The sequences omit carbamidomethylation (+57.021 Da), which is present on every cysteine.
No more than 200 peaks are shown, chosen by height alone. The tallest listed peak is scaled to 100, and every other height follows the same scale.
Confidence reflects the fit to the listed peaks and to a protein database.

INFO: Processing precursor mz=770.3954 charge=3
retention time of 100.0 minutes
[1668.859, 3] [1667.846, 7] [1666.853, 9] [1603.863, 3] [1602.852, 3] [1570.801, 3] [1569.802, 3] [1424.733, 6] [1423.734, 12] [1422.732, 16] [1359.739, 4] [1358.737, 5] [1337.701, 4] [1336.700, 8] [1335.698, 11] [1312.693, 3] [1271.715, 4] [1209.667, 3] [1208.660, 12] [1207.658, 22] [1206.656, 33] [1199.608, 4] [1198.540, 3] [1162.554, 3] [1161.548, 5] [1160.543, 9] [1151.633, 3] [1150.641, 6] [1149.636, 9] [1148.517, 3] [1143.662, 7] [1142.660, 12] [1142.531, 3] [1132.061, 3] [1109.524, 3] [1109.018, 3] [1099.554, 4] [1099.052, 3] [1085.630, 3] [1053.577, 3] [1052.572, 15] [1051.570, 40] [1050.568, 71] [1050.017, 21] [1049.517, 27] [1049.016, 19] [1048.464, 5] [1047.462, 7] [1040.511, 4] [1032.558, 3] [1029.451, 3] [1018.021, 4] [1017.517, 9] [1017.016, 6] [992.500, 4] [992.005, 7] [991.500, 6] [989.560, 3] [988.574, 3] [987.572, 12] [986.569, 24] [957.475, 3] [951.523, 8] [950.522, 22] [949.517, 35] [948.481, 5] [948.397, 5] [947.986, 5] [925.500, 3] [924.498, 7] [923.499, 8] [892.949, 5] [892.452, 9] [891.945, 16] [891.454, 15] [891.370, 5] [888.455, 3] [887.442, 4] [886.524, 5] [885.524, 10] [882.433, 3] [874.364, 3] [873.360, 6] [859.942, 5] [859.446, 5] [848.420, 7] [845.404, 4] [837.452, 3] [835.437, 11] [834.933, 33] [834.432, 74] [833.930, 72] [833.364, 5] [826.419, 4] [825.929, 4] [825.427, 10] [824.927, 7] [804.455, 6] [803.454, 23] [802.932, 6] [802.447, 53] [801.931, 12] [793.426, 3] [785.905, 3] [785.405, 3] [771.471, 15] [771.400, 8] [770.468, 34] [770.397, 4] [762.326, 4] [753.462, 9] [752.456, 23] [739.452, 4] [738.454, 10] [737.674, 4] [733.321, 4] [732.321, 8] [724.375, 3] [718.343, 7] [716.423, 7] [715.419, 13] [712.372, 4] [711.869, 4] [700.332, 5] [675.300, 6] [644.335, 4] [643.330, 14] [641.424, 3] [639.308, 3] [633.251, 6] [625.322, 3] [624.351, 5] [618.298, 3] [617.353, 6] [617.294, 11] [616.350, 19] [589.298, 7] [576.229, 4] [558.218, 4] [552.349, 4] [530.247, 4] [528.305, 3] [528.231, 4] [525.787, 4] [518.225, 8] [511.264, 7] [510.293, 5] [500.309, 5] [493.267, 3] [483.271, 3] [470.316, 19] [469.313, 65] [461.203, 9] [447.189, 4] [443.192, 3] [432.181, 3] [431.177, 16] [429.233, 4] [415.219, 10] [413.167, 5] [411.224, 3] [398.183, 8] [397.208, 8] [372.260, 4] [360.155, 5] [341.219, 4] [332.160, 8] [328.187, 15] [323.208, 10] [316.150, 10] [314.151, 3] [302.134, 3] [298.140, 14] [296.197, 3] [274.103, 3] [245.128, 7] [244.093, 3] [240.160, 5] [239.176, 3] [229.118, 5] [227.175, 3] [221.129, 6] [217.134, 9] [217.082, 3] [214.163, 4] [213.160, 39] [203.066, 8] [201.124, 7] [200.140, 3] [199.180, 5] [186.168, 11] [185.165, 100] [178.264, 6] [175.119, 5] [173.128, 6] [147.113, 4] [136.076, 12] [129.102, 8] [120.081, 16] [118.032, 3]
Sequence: LVDSLDPFSEGVTFSVM[Oxidation]PPKK (99%)
PTMs: oxidation on M17 | Chemical formula: C105H165N23O33S | Theoretical neutral mass: 2308.1661 Da | Intensity explained: 76% | Bond coverage: 18 of 20 | Protein match: Structural maintenance of chromosomes protein 4 (SMC4, Q12267) | Position in protein: 1295-1315 | Protein's organism: Saccharomyces cerevisiae | Neutral mass: 2308.164 Da | Cleavage: one end was not made by the enzyme | Stretches of unproven order: L1-V2, P19-K20
Peak assignments: 120.081 Imm-F | 129.102 y1-H2O | 147.113 y1 | 173.128 int. SL-CO | 185.165 a2 | 186.168 a2+i | 201.124 int. SL | 203.066 int. DS | 213.160 b2 | 214.163 b2+i | 217.082 int. SE | 217.134 int. PF-CO | 229.118 int. LD | 245.128 int. PF | 274.103 int. SEG | 298.140 int. DSL-H2O | 302.134 int. VDS | 314.151 int. PFS-H2O | 316.150 int. DSL | 323.208 int. PPK | 328.187 b3 | 332.160 int. PFS | 360.155 int. DPF | 372.260 y3 | 397.208 b4-H2O | 415.219 b4 | 431.177 int. DSLD | 432.181 int. DSLD+i | 447.189 int. DPFS | 461.203 int. PFSE | 469.313 y4 | 470.316 y4+i | 500.309 a5 | 510.293 b5-H2O | 518.225 int. PFSEG | 525.787 y9²⁺ | 528.305 b5 | 552.349 y5-CH4SO | 616.350 y5 | 617.294 int. PFSEGV | 617.353 y5+i | 618.298 int. PFSEGV+i | 625.322 b6-H2O | 643.330 b6 | 644.335 b6+i | 711.869 y13²⁺ | 712.372 y13²⁺+i | 715.419 y6 | 716.423 y6+i | 738.454 y7-CH4SO | 739.452 y7-CH4SO+i | 770.397 prec³⁺ | 785.405 y14²⁺ | 785.905 y14²⁺+i | 801.931 y15-CH4SO²⁺ | 802.447 y7 | 803.454 y7+i | 804.455 y7+2i | 824.927 y15-H2O²⁺ | 825.427 y15-H2O²⁺+i | 825.929 y15-H2O²⁺+2i | 833.930 y15²⁺ | 834.432 y15²⁺+i | 834.933 y15²⁺+2i | 835.437 y15²⁺+3i | 882.433 y16-H2O²⁺ | 885.524 y8-CH4SO | 886.524 y8-CH4SO+i | 947.986 y17²⁺ | 948.481 y17²⁺+i | 949.517 y8 | 950.522 y8+i | 951.523 y8+2i | 986.569 y9-CH4SO | 987.572 y9-CH4SO+i | 988.574 y9-CH4SO+2i | 991.500 y18²⁺ | 992.005 y18²⁺+i | 992.500 y18²⁺+2i | 1017.016 y19-CH4SO²⁺ | 1017.517 y19-CH4SO²⁺+i | 1018.021 y19-CH4SO²⁺+2i | 1032.558 y9-H2O | 1040.511 y19-NH3²⁺ | 1049.016 y19²⁺ | 1049.517 y19²⁺+i | 1050.017 y19²⁺+2i | 1050.568 y9 | 1051.570 y9+i | 1052.572 y9+2i | 1053.577 y9+3i | 1085.630 y10-CH4SO | 1142.531 b11-H2O | 1142.660 y11-CH4SO | 1143.662 y11-CH4SO+i | 1149.636 y10 | 1150.641 y10+i | 1160.543 b11 | 1161.548 b11+i | 1162.554 b11+2i | 1206.656 y11 | 1207.658 y11+i | 1208.660 y11+2i | 1209.667 y11+3i | 1335.698 y12 | 1336.700 y12+i | 1337.701 y12+2i | 1358.737 y13-CH4SO | 1359.739 y13-CH4SO+i | 1422.732 y13 | 1423.734 y13+i | 1424.733 y13+2i | 1569.802 y14 | 1570.801 y14+i | 1602.852 y15-CH4SO | 1603.863 y15-CH4SO+i | 1666.853 y15 | 1667.846 y15+i | 1668.859 y15+2i

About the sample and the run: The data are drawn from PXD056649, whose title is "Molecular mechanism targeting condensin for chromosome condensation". Sample: Saccharomyces cerevisiae. Crosslinking mass spectrometry of recombinant budding yeast proteins to map how the shugoshin Sgo1 binds the condensin subunit Ycg1. Full-length Sgo1 with the condensin holo-complex, and an Sgo1 fragment (350-590) with a Ycg1-Brn1 subcomplex, were crosslinked with BS3 or EDC and the crosslinked bands were digested and analysed. Conditions of this sample: material: recombinant full-length Sgo1 with condensin holo-complex; treatment: BS3 crosslinking; extract: gel band, GluC then trypsin digest. The protein sample was treated with trypsin for digestion. For these measurements the instrument was Orbitrap Fusion Lumos.